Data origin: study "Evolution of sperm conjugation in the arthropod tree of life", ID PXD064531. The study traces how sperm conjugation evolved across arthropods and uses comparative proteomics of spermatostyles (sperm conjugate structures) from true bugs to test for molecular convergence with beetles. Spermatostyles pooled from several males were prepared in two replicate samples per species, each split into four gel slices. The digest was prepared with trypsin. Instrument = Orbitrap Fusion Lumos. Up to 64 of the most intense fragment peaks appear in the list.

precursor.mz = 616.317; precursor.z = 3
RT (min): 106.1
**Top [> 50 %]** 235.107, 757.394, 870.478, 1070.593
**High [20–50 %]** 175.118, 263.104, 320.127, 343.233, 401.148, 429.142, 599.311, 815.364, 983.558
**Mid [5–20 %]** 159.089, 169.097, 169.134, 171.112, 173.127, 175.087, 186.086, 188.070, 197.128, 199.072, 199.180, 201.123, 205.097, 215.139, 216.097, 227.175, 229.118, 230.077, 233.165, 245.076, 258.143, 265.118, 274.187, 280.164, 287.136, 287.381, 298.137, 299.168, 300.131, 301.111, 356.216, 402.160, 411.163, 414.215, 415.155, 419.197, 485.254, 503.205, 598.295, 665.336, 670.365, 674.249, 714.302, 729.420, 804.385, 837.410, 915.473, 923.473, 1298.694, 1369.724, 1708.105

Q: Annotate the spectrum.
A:
ion	m/z
y1 +R	175.12
y3 +YF	485.25
y4 +K[+57.0215]	670.37
y5 +S	757.39
y6 +L	870.48
y7 +I	983.56
y8 +S	1070.59
y10 +DL	1298.69
y11 +A	1369.72
b2 +DF	263.10
a2	235.11
int. LS-CO	173.13
int. NA	186.09
int. IL-CO	199.18
int. LS	201.12
int. TN	216.10
int. IL	227.18
int. DL	229.12
int. NAD	301.11
int. TNAD	402.16

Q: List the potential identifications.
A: DFTNADLSILSK[+57.0215]YFR
Confidence: 0.90
Could also be: n/a